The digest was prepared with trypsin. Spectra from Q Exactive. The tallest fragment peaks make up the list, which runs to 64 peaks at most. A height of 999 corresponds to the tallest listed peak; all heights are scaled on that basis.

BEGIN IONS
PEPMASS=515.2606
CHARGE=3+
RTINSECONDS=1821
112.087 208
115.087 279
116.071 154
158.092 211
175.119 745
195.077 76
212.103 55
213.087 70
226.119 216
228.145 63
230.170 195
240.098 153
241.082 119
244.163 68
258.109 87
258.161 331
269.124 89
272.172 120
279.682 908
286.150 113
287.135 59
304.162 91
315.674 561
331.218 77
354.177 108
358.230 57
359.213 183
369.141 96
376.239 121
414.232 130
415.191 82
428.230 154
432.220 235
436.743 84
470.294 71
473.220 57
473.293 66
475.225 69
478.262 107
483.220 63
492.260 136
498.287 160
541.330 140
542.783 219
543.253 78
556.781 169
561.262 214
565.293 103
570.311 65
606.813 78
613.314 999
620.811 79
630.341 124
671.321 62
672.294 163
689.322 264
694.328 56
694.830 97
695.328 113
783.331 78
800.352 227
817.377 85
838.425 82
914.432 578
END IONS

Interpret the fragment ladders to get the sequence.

The 3+ precursor ion, m/z 515.2606, has neutral mass 1542.760 Da.

Starting from water plus a proton (19.018), the y series reads from the C-terminus:
y1 175.119: +156.101 = R
y2 304.162: +129.043 = E
y3 432.220: +128.058 = Q
y4 561.262: +129.042 = E
y5 689.322: +128.060 = Q
y6 817.377: +128.055 = Q
y7 914.432: +97.055 = P
The last y ion falls 629.34 short of MH+, which corresponds to a gap, left open

Here is the b series, read from the N-terminus and starting from a proton (1.007):
b1 359.213: +358.206 = E with the terminal +229.16
b3 630.341: +271.128 = possibly D + R

Reading, N- to C-terminus: [TMT6plex]-E(271.128 Da)PQQEQER (unresolved stretches are given as masses).

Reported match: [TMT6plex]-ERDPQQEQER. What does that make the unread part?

271.128 Da is RD, whose residues add up to 271.128.
Total: 1542.759 Da calculated, 1542.760 Da from the precursor.

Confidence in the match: very strong, 99%
Peaks accounted for: 175.119 [y1]; 304.162 [y2]; 432.220 [y3]; 561.262 [y4]; 689.322 [y5]; 817.377 [y6]; 914.432 [y7]; 359.213 [b1]; 258.161 [b2^2]; 630.341 [b3]; 315.674 [b3^2]; 428.230 [b5^2]; 492.260 [b6^2]; 556.781 [b7^2]; 620.811 [b8^2]; 158.092 [y1-17]; 286.150 [y2-18]; 287.135 [y2-17]; 415.191 [y3-17]; 543.253 [y4-18]; 672.294 [y5-17]; 800.352 [y6-17]; 498.287 [b2-17]; 613.314 [b3-17]; 838.425 [b5-17]; 331.218 [a1]; 213.087 [int(DP)]; 226.119 [int(PQ)]; 240.098 [int(QE-18)]; 258.109 [int(QE)]; 354.177 [int(PQQ)]; 483.220 [int(PQQE)]; 112.087 [imm. R-17]; 230.170 [cleaved tag]